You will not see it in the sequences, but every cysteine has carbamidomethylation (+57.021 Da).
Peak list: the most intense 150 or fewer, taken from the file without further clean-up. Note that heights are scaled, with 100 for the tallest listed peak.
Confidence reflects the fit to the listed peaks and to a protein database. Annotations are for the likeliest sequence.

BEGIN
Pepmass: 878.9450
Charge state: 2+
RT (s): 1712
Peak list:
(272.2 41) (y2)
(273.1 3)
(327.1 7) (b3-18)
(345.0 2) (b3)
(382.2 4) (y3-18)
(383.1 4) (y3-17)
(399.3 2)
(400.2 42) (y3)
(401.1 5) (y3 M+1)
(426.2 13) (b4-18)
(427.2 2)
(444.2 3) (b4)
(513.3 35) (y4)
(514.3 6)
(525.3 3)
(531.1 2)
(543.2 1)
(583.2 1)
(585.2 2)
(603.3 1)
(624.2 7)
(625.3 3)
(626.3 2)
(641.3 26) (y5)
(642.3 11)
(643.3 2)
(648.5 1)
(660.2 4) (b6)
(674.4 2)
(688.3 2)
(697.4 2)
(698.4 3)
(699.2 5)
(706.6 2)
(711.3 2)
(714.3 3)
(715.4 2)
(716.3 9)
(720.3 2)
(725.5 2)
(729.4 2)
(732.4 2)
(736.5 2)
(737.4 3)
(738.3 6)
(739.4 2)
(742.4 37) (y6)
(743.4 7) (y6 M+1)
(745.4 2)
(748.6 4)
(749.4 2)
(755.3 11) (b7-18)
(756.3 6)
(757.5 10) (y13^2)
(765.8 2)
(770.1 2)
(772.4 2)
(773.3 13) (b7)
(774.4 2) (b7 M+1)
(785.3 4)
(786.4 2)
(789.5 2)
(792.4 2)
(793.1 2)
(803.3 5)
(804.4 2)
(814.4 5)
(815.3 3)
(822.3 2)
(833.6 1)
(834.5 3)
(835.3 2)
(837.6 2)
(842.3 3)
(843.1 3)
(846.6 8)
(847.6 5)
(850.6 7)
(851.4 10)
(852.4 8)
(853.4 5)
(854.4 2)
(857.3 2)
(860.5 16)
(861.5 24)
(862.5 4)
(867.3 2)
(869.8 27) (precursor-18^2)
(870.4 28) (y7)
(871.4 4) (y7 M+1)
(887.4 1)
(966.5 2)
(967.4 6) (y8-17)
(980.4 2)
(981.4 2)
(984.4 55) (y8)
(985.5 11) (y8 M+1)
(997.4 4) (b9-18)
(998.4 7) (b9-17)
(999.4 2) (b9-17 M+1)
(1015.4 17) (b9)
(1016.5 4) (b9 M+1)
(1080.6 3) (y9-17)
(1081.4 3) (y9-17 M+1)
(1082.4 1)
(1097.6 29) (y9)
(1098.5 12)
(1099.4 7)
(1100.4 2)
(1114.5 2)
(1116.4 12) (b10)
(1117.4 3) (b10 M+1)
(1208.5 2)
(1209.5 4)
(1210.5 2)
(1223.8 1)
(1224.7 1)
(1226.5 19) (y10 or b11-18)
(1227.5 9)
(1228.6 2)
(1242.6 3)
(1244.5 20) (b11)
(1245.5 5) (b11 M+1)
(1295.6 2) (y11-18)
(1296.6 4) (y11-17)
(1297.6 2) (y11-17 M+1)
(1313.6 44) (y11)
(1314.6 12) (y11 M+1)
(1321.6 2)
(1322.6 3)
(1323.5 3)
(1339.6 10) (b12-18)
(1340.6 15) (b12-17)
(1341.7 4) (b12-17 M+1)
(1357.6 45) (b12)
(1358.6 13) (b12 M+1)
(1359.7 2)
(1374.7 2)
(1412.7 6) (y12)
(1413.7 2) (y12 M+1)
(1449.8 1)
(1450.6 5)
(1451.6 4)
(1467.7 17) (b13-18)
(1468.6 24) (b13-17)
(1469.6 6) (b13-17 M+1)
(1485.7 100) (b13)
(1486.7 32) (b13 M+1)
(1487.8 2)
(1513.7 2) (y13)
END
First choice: NETVSELNQTQLQPR (confidence 99%)
Mods: none | Elemental formula: C72H121N23O28 | Calculated mass: 1755.8751 Da | Matched intensity: 72% | Cleavages seen: 11 of 14 | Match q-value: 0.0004 | Neutral mass: 1755.875 Da | Specificity: one end was not made by the enzyme | Order not fixed by the main ion series: N1-E2, S5-E6, P14-R15

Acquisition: Synthetic tryptic peptide pools, 1 h LC gradient, Orbitrap Fusion Lumos, DDA with HCD, ion trap CID, ETD fragmentation methods. Conditions of this sample: run type: standard; material: synthetic tryptic peptide pool. Frag. method: CID. Fragments were measured at unit resolution, so match them within 0.5 m/z. Sample: chemically synthesised peptides.